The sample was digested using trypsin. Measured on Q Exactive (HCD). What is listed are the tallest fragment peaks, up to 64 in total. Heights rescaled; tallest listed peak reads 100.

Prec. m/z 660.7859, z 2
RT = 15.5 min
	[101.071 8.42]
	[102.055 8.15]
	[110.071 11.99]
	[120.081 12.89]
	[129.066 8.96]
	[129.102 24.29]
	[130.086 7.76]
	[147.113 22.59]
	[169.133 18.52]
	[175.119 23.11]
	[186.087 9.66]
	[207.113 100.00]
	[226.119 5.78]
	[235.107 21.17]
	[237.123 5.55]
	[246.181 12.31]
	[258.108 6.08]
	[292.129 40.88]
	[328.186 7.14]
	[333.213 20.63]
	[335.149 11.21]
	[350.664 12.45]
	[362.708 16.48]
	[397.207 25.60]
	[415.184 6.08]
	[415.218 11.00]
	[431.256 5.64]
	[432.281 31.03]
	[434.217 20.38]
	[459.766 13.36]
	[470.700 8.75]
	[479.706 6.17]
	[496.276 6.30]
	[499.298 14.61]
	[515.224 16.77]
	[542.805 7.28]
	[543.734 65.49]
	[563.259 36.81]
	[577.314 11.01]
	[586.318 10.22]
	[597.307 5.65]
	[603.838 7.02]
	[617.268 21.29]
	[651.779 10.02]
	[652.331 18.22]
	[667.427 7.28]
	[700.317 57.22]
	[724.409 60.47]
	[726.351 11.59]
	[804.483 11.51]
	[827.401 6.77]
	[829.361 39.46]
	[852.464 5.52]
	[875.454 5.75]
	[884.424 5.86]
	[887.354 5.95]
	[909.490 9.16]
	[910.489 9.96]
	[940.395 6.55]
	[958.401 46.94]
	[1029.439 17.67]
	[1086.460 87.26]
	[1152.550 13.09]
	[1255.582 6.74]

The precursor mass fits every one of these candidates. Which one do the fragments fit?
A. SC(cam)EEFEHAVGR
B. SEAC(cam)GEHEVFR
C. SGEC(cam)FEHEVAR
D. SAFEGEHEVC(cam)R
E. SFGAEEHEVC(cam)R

Answer: E, SFGAEEHEVC(cam)R.

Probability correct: 0.99
Peaks accounted for:
| m/z | ion |
|---|---|
| 175.12 | y1 |
| 335.15 | y2 |
| 434.22 | y3 |
| 563.26 | y4 |
| 700.32 | y5 |
| 350.66 | y5 2+ |
| 829.36 | y6 |
| 415.18 | y6 2+ |
| 958.40 | y7 |
| 479.71 | y7 2+ |
| 1029.44 | y8 |
| 515.22 | y8 2+ |
| 1086.46 | y9 |
| 543.73 | y9 2+ |
| 617.27 | y10 2+ |
| 235.11 | b2 |
| 292.13 | b3 |
| 887.35 | b8 |
| 940.40 | y7-H2O |
| 470.70 | y7-H2O 2+ |
| 207.11 | a2 |
| 651.78 | precursor-H2O 2+ |
| 101.07 | int(GA-CO) |
| 129.07 | int(GA) |
| 258.11 | int(GAE) |
| 102.06 | Imm-E |
| 110.07 | Imm-H |
| 120.08 | Imm-F |